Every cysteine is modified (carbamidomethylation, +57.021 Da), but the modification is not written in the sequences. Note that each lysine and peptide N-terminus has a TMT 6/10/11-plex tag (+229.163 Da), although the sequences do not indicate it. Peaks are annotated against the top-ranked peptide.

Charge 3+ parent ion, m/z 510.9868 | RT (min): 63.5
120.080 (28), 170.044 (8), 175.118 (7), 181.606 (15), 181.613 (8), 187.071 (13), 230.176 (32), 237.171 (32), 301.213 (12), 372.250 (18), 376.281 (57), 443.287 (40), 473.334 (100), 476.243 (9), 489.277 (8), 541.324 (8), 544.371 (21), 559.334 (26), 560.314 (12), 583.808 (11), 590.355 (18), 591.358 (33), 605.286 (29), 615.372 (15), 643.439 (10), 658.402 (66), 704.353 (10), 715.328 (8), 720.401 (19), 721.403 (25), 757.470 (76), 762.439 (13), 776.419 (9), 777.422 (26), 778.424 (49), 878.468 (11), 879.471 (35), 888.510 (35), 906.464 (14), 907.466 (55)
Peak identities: y2²⁺ at 237.17, y1 at 376.28, y2 at 473.33, b3-H2O at 541.32, y3 at 544.37, b3 at 559.33, y4 at 643.44, b4 at 658.40, b5 at 757.47, b6 at 888.51
Hits:
#1 DITVVMVAPK, 99%
Modified residues: only the fixed ones; Calculated mass: 1529.9257 Da; Precursor error: +8.4 ppm; Share of listed intensity explained: 42%; Backbone bonds with an ion: 7 of 9; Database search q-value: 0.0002; Protein match: Ketol-acid reductoisomerase (NADP(+)) (ilvC, P58256); Location: 146-155; Precursor neutral mass: 1529.939 Da; Residues the ladder does not order: D1-T3

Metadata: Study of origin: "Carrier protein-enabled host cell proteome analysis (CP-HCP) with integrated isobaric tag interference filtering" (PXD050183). Material from Escherichia coli was analysed. Sample conditions: strain: DH5-alpha; material: cell lysate digest; medium: LB broth. Cleavage enzyme: trypsin. Data were collected with HCD fragmentation on Orbitrap Fusion.